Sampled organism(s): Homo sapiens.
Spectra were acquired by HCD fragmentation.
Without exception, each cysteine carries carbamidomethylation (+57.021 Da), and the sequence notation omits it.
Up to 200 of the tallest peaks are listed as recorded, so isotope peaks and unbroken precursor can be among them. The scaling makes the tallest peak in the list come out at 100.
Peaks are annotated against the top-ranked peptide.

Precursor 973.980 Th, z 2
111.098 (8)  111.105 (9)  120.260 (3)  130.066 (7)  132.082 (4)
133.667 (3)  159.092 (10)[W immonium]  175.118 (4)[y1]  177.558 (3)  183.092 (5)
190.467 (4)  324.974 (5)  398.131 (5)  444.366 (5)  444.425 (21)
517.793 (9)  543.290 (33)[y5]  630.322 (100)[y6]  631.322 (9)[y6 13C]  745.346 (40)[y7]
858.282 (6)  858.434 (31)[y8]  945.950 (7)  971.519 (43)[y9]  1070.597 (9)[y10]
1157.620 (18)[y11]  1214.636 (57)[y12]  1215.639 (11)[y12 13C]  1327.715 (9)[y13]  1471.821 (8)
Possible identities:
- WSSDGSLGSVLLDSPSSPR - confident, 99%
Elemental formula: C83H131N23O31
Calculated monoisotopic mass: 1945.9381 Da
Backbone bonds with an ion: 10 of 18
Species: Homo sapiens
Stretches of unproven order: W1-S6, P15-P18